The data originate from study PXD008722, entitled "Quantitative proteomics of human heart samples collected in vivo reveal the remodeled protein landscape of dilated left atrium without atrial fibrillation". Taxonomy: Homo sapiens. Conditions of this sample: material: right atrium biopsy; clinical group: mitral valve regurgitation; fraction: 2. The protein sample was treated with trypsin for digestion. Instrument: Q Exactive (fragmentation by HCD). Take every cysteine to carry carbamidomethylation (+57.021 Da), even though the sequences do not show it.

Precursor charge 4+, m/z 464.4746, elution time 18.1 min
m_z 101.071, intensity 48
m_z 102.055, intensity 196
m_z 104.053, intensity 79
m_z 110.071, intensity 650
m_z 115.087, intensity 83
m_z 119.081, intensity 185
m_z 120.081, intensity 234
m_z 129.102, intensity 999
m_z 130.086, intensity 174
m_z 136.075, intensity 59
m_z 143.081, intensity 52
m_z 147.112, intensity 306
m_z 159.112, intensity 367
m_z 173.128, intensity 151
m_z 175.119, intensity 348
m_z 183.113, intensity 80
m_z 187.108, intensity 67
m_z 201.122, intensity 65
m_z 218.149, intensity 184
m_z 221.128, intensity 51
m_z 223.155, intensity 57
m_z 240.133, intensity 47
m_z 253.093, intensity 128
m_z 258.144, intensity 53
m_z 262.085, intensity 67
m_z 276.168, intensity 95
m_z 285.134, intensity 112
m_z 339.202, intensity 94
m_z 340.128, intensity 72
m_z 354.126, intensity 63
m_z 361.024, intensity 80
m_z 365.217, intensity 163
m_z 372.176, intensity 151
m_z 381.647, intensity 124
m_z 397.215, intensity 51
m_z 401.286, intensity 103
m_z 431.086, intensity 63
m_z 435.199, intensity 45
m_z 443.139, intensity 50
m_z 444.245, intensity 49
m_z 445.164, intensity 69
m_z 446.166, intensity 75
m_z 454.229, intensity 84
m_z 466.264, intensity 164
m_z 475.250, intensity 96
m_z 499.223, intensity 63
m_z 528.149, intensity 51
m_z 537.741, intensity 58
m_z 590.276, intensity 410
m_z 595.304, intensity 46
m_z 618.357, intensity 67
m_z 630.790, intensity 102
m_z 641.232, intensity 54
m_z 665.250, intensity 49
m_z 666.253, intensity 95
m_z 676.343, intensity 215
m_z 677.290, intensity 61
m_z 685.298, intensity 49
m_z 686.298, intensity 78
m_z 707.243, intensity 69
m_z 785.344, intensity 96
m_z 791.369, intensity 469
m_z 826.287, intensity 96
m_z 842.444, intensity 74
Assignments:
- y1+, 147.112
- y2+, 218.149
- y3+, 365.217
- y3++, 183.113
- y4+, 466.264
- y5+, 595.304
- b2+, 187.108
- b4+, 444.245
- b11++, 630.790
- y1-H2O+, 129.102
- y1-NH3+, 130.086
- y2-NH3+, 201.122
- a2+, 159.112
- internal PDDD, 443.139
- immonium E, 102.055
- immonium M, 104.053
- immonium F, 120.081
Suggested sequence: SVKEVM[Oxidation]KPDDDETFAK - 90%
Molecular formula: C79H127N19O30S
Monoisotopic mass: 1853.8717 Da
Error: -1.3 ppm
Explained intensity: 38%
Bonds covered: 7 of 15
Source protein: Supervillin (SVIL, O95425)
Species: Homo sapiens
Residues the ladder does not order: S1-V2, K3-E4, V5-D11